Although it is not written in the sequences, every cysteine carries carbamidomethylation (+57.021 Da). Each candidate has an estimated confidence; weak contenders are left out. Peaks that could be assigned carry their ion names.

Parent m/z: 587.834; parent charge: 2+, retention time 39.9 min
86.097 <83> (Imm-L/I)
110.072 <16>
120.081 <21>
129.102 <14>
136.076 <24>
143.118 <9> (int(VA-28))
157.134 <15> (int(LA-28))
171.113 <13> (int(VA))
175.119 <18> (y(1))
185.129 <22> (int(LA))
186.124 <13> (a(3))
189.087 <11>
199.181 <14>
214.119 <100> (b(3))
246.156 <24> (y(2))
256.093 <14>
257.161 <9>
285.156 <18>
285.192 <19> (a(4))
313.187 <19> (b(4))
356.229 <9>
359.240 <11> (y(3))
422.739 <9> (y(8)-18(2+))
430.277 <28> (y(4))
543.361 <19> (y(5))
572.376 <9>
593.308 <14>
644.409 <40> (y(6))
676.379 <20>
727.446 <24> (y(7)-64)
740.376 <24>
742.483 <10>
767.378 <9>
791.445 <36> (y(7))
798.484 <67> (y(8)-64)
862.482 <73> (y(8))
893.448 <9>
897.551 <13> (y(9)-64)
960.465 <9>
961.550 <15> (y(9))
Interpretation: GGVVAM[+15.9949]TLAIAR (confidence 99%)
PTMs: oxidation on M6; Formula: C50H91N15O15S; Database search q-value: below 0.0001; Protein: 3-hydroxyacyl-CoA dehydrogenase (H16_A0602, Q0KE21); Residues: 163-174; Organism: Cupriavidus necator; Order not shown by the fragments: G1-V3

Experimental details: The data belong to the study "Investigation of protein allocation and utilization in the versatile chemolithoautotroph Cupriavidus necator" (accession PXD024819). Sampled organism(s): Cupriavidus necator H16. The sample: strain: H16 (DSM 428); genome: GCA_000009285.2; material: whole cells; setting: chemostat steady state; medium: minimal medium, ammonium limitation (fructose carbon source); dilution rate: 0.20 per hour. Digestion protease: trypsin. Acquisition details: instrument Q Exactive HF, fragmentation HCD.